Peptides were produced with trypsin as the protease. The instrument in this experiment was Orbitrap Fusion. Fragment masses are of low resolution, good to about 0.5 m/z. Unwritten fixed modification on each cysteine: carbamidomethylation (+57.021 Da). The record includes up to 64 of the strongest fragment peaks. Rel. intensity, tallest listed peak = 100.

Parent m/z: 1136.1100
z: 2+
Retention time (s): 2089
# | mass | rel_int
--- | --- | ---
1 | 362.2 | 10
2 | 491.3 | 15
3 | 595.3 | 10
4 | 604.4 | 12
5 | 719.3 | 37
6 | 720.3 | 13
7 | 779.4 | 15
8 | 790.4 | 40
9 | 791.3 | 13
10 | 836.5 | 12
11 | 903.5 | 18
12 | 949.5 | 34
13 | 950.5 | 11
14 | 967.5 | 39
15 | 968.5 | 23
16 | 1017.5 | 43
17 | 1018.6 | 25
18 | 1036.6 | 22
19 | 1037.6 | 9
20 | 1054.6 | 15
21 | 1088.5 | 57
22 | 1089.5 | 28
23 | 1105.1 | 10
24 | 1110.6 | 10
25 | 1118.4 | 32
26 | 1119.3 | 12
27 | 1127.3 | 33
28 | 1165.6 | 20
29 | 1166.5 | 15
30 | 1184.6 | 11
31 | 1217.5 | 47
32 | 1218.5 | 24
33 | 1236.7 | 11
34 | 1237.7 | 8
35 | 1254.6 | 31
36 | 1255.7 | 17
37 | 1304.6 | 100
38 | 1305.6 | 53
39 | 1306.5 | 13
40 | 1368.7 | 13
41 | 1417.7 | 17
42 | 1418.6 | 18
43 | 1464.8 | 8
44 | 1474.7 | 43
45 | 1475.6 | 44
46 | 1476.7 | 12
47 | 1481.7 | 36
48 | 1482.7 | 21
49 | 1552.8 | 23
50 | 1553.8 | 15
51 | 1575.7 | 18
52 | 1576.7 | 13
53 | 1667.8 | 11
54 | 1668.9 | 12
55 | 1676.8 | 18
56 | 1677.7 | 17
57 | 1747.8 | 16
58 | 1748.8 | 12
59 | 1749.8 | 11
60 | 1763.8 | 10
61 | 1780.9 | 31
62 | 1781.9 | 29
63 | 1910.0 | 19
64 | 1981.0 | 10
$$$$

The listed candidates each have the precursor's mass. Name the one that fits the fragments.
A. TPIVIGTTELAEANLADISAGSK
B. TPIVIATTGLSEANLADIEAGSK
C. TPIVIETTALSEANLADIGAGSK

Best fit: B
Matched fragment ions of the b and y series: 5 for A, 27 for B and 7 for C.

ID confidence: 99%
Assigned peaks:
362.2: y4
491.3: y5
604.4: y6
719.3: y7
790.4: y8
903.5: y9
1017.5: y10
1088.5: y11
1217.5: y12
1304.6: y13
1417.7: y14
1474.7: y15
1575.7: y16
1676.8: y17
1747.8: y18
595.3: b6
967.5: b10
1054.6: b11
1254.6: b13
1368.7: b14
1481.7: b15
1552.8: b16
1667.8: b17
1780.9: b18
1910.0: b19
1981.0: b20
779.4: b8-H2O
836.5: b9-H2O
949.5: b10-H2O
1036.6: b11-H2O
1165.6: b12-H2O
1236.7: b13-H2O
1464.8: b15-NH3
1763.8: b18-NH3
1127.3: prec-H2O++
720.3: y7 M+1
791.3: y8 M+1
950.5: b10-H2O M+1
968.5: b10 M+1
1018.6: y10 M+1
1037.6: b11-H2O M+1
1089.5: y11 M+1
1166.5: b12-H2O M+1
1218.5: y12 M+1
1237.7: b13-H2O M+1
1255.7: b13 M+1
1305.6: y13 M+1
1418.6: y14 M+1
1475.6: y15 M+1
1482.7: b15 M+1
1553.8: b16 M+1
1576.7: y16 M+1
1668.9: b17 M+1
1677.7: y17 M+1
1748.8: y18 M+1
1781.9: b18 M+1